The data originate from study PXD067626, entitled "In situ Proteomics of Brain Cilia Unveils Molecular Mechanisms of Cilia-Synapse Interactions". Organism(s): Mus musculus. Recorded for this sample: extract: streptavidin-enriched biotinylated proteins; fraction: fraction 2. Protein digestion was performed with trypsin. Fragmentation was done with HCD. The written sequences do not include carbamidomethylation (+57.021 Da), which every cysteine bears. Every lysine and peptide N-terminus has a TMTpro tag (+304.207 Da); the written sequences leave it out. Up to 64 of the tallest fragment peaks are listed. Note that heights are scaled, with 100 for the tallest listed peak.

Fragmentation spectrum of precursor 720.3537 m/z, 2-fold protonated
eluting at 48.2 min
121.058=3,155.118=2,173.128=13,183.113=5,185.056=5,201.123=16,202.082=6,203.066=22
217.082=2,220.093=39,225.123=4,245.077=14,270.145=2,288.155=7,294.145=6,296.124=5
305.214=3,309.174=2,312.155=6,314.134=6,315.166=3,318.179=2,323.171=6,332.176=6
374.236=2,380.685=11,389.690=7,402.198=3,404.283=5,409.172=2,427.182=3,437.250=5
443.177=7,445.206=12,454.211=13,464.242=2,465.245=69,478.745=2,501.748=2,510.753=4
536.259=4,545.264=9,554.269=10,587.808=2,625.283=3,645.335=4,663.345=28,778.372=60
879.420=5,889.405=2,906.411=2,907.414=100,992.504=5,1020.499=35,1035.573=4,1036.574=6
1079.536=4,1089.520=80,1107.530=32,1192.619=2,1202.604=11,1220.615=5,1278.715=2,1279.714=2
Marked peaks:
int. LS-CO	173.128
int. LS-H2O	183.113
int. LS	201.123
y2-H2O+	202.082
y2-NH3+	203.066
int. TD	217.082
y2+	220.093
int. DE	245.077
int. SLS-H2O	270.145
int. SLS	288.155
int. PTD-H2O	296.124
cleaved tag	305.214
int. PTD	314.134
y3-H2O+	315.166
y4-H2O+	402.198
a1+	437.250
int. PTDE	443.177
b1+	465.245
b3-H2O+	645.335
b3+	663.345
b4+	778.372
a5+	879.420
b5-H2O+	889.405
b5+	907.414
a6+	992.504
b6+	1020.499
a7+	1079.536
b7-H2O+	1089.520
b7+	1107.530
a8+	1192.619
b8-H2O+	1202.604
b8+	1220.615
Top hit: CPTDELSLSN (confidence 99%)
Modifications: only the fixed ones
Monoisotopic mass: 1438.6935 Da
Precursor mass error: -0.4 ppm
Share of listed intensity explained: 80%
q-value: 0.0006
Cleavage: one end was not made by the enzyme
Stretches of unproven order: P2-T3, S9-N10